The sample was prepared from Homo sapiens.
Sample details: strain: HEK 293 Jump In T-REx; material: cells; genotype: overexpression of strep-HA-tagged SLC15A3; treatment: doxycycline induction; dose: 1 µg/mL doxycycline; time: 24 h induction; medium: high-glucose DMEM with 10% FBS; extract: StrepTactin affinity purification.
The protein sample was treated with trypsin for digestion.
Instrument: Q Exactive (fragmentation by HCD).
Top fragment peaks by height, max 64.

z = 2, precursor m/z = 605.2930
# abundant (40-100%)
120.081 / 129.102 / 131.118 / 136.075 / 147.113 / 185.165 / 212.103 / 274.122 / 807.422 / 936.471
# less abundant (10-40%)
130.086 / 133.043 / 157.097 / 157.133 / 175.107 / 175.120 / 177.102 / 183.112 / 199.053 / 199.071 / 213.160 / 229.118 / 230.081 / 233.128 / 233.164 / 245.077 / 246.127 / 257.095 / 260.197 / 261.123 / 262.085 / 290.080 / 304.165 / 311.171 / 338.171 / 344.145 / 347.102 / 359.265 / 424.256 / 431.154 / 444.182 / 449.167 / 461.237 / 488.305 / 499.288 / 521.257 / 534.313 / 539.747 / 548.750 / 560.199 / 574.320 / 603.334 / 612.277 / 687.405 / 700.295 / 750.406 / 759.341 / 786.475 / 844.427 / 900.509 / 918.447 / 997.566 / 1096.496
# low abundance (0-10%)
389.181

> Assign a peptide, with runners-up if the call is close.
LC[Carbamidomethyl]EGFN[Deamidated]EVLK - 99%

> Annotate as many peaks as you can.
120.081 is F immonium, 807.422 is y7, 936.471 is y8, 129.102 is y1-H2O, 274.122 is b2, 147.113 is y1, 260.197 is y2, 246.127 is a2, 918.447 is y8-H2O, 359.265 is y3, 449.167 is EGFN[Deamidated] internal, 344.145 is N[Deamidated]EV internal, 133.043 is C(cam) immonium, 539.747 is y9-H2O^2, 130.086 is y1-NH3, 488.305 is y4, 347.102 is C[Carbamidomethyl]EG internal, 603.334 is y5, 1096.496 is y9, 548.750 is y9^2, 750.406 is y6

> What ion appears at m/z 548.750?
The peak at m/z 548.750 belongs to y9^2, i.e. the last 9 residues (CEGFNEVLK), charge 2+.

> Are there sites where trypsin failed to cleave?
No.